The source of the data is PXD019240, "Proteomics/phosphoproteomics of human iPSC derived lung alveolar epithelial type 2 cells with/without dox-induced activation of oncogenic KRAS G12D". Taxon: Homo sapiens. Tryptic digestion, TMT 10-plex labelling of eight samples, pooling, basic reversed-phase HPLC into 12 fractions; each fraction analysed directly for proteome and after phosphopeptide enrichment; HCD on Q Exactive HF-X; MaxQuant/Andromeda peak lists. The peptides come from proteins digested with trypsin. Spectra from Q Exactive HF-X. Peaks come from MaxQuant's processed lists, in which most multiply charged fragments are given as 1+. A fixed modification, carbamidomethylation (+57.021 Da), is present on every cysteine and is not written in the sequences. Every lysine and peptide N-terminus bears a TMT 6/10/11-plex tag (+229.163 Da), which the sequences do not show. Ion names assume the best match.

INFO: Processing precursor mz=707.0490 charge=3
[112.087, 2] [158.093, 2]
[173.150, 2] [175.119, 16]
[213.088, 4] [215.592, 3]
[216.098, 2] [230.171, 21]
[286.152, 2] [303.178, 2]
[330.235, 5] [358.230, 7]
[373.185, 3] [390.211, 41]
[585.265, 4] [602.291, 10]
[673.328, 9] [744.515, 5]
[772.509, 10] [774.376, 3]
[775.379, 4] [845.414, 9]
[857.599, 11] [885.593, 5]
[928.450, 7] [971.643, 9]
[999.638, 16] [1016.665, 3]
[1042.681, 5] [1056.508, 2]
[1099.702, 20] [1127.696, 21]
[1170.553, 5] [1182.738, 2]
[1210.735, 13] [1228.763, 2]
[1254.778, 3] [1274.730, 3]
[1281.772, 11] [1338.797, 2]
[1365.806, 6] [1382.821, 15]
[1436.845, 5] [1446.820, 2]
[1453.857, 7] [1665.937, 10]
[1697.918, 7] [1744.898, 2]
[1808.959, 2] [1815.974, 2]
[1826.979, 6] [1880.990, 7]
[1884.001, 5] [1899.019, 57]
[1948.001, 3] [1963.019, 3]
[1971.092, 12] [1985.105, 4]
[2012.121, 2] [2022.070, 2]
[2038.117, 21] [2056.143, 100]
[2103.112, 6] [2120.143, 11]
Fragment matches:
175.119: y1
303.178: y2
390.211: y3
602.291: y5
673.328: y6
774.376: y7
845.414: y8
358.230: b1
772.509: b3
885.593: b4
999.638: b5
1127.696: b6
1274.730: b7
1446.820: b9
158.093: y1-NH3
286.152: y2-NH3
373.185: y3-NH3
585.265: y5-NH3
928.450: y9-CH4SO
1056.508: y10-CH4SO
1170.553: y11-CH4SO
1697.918: y14-CH4SO
1744.898: y14-NH3
1210.735: b7-CH4SO
1281.772: b8-CH4SO
1382.821: b9-CH4SO
1453.857: b10-CH4SO
1665.937: b12-CH4SO
330.235: a1
744.515: a3
857.599: a4
971.643: a5
1099.702: a6
112.087: Imm-R-NH3
230.171: intact tag
Candidate peptides:
1. QGKINQM[Oxidation]ATAPDSQR (high)
PTMs: oxidation on M7
Calculated monoisotopic mass: 2118.1257 Da
Precursor mass error: -0.3 ppm
Intensity explained: 53%
Cleavages seen: 12 of 14
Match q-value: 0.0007
Organism: Homo sapiens
Measured neutral mass: 2118.125 Da